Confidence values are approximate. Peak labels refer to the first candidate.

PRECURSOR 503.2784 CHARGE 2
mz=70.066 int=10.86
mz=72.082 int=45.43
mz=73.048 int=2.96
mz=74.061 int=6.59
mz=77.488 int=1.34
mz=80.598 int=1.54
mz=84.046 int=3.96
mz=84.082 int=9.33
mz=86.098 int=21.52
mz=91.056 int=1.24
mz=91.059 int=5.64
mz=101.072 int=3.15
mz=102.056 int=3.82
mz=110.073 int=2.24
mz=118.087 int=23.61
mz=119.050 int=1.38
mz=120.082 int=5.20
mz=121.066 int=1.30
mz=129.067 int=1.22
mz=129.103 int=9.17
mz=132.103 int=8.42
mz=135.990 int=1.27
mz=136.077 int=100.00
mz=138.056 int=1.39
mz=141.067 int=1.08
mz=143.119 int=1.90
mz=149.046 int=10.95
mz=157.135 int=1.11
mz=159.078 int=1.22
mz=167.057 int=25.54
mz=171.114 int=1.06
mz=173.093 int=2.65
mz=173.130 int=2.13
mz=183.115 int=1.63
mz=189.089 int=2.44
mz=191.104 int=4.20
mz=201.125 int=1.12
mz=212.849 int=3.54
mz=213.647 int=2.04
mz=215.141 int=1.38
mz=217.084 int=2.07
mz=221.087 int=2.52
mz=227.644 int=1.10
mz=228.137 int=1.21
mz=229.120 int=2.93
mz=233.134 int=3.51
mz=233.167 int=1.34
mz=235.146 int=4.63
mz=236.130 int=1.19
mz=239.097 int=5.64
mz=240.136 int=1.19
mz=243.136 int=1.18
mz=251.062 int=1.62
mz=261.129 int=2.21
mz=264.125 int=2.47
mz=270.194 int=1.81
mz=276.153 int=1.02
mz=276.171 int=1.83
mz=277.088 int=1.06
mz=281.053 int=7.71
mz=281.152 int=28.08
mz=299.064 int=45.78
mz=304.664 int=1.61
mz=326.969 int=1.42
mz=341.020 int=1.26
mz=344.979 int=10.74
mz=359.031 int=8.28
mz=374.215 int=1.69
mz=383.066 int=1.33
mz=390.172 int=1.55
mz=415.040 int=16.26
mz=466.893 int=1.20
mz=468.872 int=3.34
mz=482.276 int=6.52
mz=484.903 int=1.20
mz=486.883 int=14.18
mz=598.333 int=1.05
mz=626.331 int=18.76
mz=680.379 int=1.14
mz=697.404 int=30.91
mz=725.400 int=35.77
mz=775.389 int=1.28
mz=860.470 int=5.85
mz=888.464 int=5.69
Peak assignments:
m/z 118.087: y(1) +V
m/z 281.152: y(2) +Y
m/z 270.194: b(2) +RL
m/z 482.276: b(4) +PD
m/z 626.331: b(6) +SG
m/z 725.400: b(7) +V
m/z 888.464: b(8) +Y
m/z 276.153: b(5)-18^2
m/z 304.664: b(6)-18^2
m/z 598.333: a(6)
m/z 697.404: a(7)
m/z 860.470: a(8)
m/z 70.066: immonium P
m/z 72.082: immonium V
m/z 86.098: immonium L/I
m/z 136.077: immonium Y
Call: RLPDSGVYV (99%)
Modifications: none; Elemental formula: C45H72N12O14; Precursor error: +13.1 ppm; Share of listed intensity explained: 54%; Backbone bonds with an ion: 5 of 8; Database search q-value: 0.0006; Protein match: Obscurin-like protein 1 (OBSL1, O75147); Species: Homo sapiens; Neutral mass: 1004.542 Da; Order taken from the database: R1-L2, P3-D4, S5-G6

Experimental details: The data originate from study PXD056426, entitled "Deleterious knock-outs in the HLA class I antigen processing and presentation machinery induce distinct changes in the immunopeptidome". The origin of the sample is Homo sapiens. Sample conditions: strain: HAP1; material: cultured cells; extract: HLA class I immunopeptides (W6/32 immunoprecipitation). Digestion protocol: none (no protease). Instrument and fragmentation method: Q Exactive HF, HCD.